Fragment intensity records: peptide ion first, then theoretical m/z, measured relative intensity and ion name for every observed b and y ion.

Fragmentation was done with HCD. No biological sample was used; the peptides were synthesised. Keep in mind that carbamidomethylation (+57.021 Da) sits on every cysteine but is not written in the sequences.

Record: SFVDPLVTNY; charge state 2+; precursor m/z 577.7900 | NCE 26
182.081,74.0 [y(1)];
235.108,82.0 [b(2)];
296.124,42.0 [y(2)];
334.176,13.0 [b(3)];
397.172,55.0 [y(3)];
449.203,25.0 [b(4)];
496.240,12.0 [y(4)];
546.256,12.0 [b(5)];
659.340,49.0 [b(6)];
706.377,48.0 [y(6)];
758.408,100.0 [b(7)];
821.404,14.0 [y(7)];
859.456,27.0 [b(8)];
920.472,11.0 [y(8)];
973.499,17.0 [b(9)]

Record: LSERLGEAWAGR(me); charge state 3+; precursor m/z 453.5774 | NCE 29
189.135,4.0 [y(1)];
201.123,3.0 [b(2)];
246.156,7.0 [y(2)];
252.140,2.0 [y(4)++];
317.193,25.0 [y(3)];
393.211,1.0 [b(7)++];
486.267,2.0 [b(4)];
503.272,17.0 [y(4)];
515.283,6.0 [y(9)++];
557.288,1.0 [b(10)++];
574.310,8.0 [y(5)];
579.804,24.0 [y(10)++];
623.320,100.0 [y(11)++];
656.373,3.0 [b(6)];
703.352,1.0 [y(6)];
760.374,3.0 [y(7)];
785.415,13.0 [b(7)];
856.452,12.0 [b(8)];
873.458,2.0 [y(8)]

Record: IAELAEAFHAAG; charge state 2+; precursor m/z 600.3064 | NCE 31
147.076,2.0 [y(2)];
185.128,100.0 [b(2)];
218.114,2.0 [y(3)];
314.171,98.0 [b(3)];
355.172,37.0 [y(4)];
387.182,3.0 [y(8)++];
427.255,10.0 [b(4)];
443.725,2.0 [y(9)++];
491.753,2.0 [b(9)++];
498.292,2.0 [b(5)];
502.241,15.0 [y(5)];
527.272,2.0 [b(10)++];
573.278,22.0 [y(6)];
702.321,26.0 [y(7)];
773.358,50.0 [y(8)];
886.442,24.0 [y(9)];
1015.484,25.0 [y(10)];
1086.521,17.0 [y(11)]

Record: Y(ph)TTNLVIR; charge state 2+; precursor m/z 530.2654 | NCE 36
175.119,90.0 [y(1)];
288.203,78.0 [y(2)];
345.085,14.0 [b(2)];
387.271,83.0 [y(3)];
446.132,5.0 [b(3)];
500.355,39.0 [y(4)];
560.175,1.0 [b(4)];
614.398,60.0 [y(5)];
673.259,2.0 [b(5)];
715.446,100.0 [y(6)];
816.494,15.0 [y(7)]

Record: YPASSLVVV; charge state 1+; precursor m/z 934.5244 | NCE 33
217.155,10.0 [y(2)];
261.123,62.0 [b(2)];
332.160,62.0 [b(3)];
419.193,52.0 [b(4)];
506.225,33.0 [b(5)];
619.309,100.0 [b(6)];
718.377,71.0 [b(7)];
771.461,4.0 [y(8)];
817.445,14.0 [b(8)]

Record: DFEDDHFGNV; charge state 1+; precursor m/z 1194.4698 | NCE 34
232.129,2.0 [y(2)];
263.103,11.0 [b(2)];
289.151,1.0 [y(3)];
392.145,11.0 [b(3)];
436.219,5.0 [y(4)];
507.172,8.0 [b(4)];
573.278,25.0 [y(5)];
622.199,12.0 [b(5)];
688.305,9.0 [y(6)];
759.258,100.0 [b(6)];
803.332,7.0 [y(7)];
906.326,32.0 [b(7)];
932.374,2.0 [y(8)];
963.348,17.0 [b(8)];
1077.391,14.0 [b(9)];
1079.443,4.0 [y(9)]

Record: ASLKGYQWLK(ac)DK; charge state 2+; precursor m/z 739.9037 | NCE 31
147.113,11.0 [y(1)];
159.076,4.0 [b(2)];
262.140,20.0 [y(2)];
400.255,3.0 [b(4)];
432.245,35.0 [y(3)];
457.277,6.0 [b(5)];
545.329,17.0 [y(4)];
604.327,48.0 [y(9)++];
620.340,7.0 [b(6)];
660.869,18.0 [y(10)++];
704.385,10.0 [y(11)++];
731.409,29.0 [y(5)];
748.399,9.0 [b(7)];
859.467,13.0 [y(6)];
934.478,7.0 [b(8)];
1022.531,16.0 [y(7)];
1047.562,9.0 [b(9)];
1079.552,100.0 [y(8)];
1207.647,23.0 [y(9)];
1217.668,6.0 [b(10)];
1320.731,2.0 [y(10)];
1332.695,5.0 [b(11)]

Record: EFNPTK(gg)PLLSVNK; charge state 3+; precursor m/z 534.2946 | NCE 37
147.113,25.0 [y(1)];
261.156,54.0 [y(2)];
277.118,15.0 [b(2)];
360.224,20.0 [y(3)];
385.742,8.0 [y(7)++];
391.161,9.0 [b(3)];
447.256,51.0 [y(4)];
506.811,4.0 [y(8)++];
560.340,54.0 [y(5)];
605.861,12.0 [y(10)++];
673.424,21.0 [y(6)];
770.477,100.0 [y(7)];
1012.615,5.0 [y(8)];
1113.663,3.0 [y(9)]

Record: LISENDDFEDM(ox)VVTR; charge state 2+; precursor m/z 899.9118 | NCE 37
175.119,89.6 [y(1)];
227.175,100.0 [b(2)];
276.167,95.8 [y(2)];
314.207,27.1 [b(3)];
375.235,81.2 [y(3)];
474.303,45.8 [y(4)];
621.339,56.2 [y(5)];
736.366,54.2 [y(6)];
865.408,64.6 [y(7)];
1012.477,58.3 [y(8)];
1127.504,33.3 [y(9)];
1242.531,20.8 [y(10)];
1356.574,20.8 [y(11)];
1572.648,22.9 [y(13)]

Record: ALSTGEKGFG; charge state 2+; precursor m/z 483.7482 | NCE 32
185.128,90.0 [b(2)];
223.108,10.0 [y(2)];
272.160,11.0 [b(3)];
280.129,3.0 [y(3)];
348.172,6.0 [y(7)++];
408.224,70.0 [y(4)];
537.267,13.0 [y(5)];
594.288,65.0 [y(6)];
695.336,33.0 [y(7)];
744.389,6.0 [b(8)];
782.368,100.0 [y(8)];
895.452,2.0 [y(9)]

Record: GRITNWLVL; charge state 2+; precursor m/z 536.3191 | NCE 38
132.102,12.0 [y(1)];
214.130,3.0 [b(2)];
231.170,18.0 [y(2)];
327.214,3.0 [b(3)];
364.696,4.0 [b(6)++];
428.262,4.0 [b(4)];
542.305,45.0 [b(5)];
728.384,100.0 [b(6)];
841.468,48.0 [b(7)];
940.536,5.0 [b(8)]